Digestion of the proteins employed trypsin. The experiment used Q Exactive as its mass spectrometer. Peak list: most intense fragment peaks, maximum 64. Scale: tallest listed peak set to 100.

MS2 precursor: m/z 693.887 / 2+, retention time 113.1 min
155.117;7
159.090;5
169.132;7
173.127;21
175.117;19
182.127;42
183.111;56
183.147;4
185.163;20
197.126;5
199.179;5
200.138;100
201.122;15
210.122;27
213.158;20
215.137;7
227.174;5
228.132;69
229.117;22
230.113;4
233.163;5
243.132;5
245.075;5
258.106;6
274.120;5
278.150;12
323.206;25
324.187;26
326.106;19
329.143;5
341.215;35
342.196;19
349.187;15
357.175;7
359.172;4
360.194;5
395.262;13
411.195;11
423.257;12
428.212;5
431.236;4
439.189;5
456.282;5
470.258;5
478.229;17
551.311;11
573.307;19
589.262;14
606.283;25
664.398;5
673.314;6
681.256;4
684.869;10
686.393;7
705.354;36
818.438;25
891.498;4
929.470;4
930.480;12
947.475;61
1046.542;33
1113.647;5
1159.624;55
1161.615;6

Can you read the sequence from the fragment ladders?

In neutral form, the 2+ precursor at m/z 693.887 has a mass of 1385.759 Da.

From the C-terminus, the y series, with water plus one proton (19.018) as its origin:
y2 278.150: +259.132 = a gap that fits K + M (order open)
y3 349.187: +71.037 = A
y4 478.229: +129.042 = E
y5 606.283: +128.054 = Q
y6 705.354: +99.071 = V
y7 818.438: +113.084 = L/I
y8 947.475: +129.037 = E
y9 1046.542: +99.067 = V
y10 1159.624: +113.082 = L/I
Step from the last y ion to MH+: 227.14 = a gap that fits A + R, or L/I + N, or Q + V (order open)

Starting from a proton (1.007), the b series reads from the N-terminus:
b2 228.132: +227.125 = a gap that fits A + R, or L/I + N, or Q + V (order open)
b3 341.215: +113.083 = L/I

So far the sequence reads <227.125>LVELVQEA<259.132>, with masses in place of the unread parts. L = Leu or Ile.

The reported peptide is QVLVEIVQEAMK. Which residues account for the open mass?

- QV: calculated 227.127, observed 227.125
- MK: calculated 259.135, observed 259.132
The whole peptide comes to 1385.759 Da, against 1385.759 measured.

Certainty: almost certain, 99%
Fragment assignments: 185.163 internal VL-CO, 200.138 a2, 201.122 internal VE-CO, 210.122 b2-H2O, 213.158 internal VL, 215.137 internal EI-CO, 228.132 b2, 229.117 internal VE, 230.113 internal QE-CO, 243.132 internal EI, 258.106 internal QE, 278.150 y2, 323.206 b3-H2O, 324.187 b3-NH3, 329.143 internal QEA, 341.215 b3, 349.187 y3, 357.175 internal VQE, 423.257 b4-NH3, 428.212 internal VQEA, 470.258 internal EIVQ, 478.229 y4, 551.311 b5-H2O, 589.262 y5-NH3, 606.283 y5, 664.398 b6-H2O, 684.869 precursor-H2O^2, 705.354 y6, 818.438 y7, 929.470 y8-H2O, 947.475 y8, 1046.542 y9, 1159.624 y10